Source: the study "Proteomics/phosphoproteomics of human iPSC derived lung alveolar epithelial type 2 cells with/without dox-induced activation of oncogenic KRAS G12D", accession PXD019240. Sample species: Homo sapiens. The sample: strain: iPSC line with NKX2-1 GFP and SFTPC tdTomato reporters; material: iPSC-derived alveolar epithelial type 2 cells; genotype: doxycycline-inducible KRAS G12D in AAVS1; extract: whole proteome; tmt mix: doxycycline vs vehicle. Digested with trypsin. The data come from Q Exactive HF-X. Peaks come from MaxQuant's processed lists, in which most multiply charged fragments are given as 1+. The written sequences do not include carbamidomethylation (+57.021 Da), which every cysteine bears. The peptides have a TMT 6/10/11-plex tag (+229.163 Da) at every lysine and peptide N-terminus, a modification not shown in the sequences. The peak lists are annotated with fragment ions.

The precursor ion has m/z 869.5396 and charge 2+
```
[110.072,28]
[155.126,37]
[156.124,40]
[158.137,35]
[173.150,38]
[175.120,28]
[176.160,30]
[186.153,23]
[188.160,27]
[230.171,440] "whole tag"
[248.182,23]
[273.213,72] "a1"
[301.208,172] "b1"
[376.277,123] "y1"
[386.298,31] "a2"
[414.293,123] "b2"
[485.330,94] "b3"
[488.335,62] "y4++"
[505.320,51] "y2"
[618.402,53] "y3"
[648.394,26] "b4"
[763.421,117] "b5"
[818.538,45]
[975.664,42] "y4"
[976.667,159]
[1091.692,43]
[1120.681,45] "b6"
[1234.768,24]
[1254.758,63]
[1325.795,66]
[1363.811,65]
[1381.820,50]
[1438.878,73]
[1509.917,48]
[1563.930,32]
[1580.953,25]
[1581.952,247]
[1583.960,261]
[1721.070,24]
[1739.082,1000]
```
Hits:
1) ALAYDKLEK	very strong
Modifications: only the fixed ones | Elemental formula: C72[13C]12H139N14[15N]3O21 | Theoretical neutral mass: 1737.0645 Da | Intensity explained: 36% | Bond coverage: 8 of 8 | From protein: Myosin-10 (MYH10, P35580) | Position in protein: 1412-1420 | Observed mass: 1737.065 Da | Stretches of unproven order: none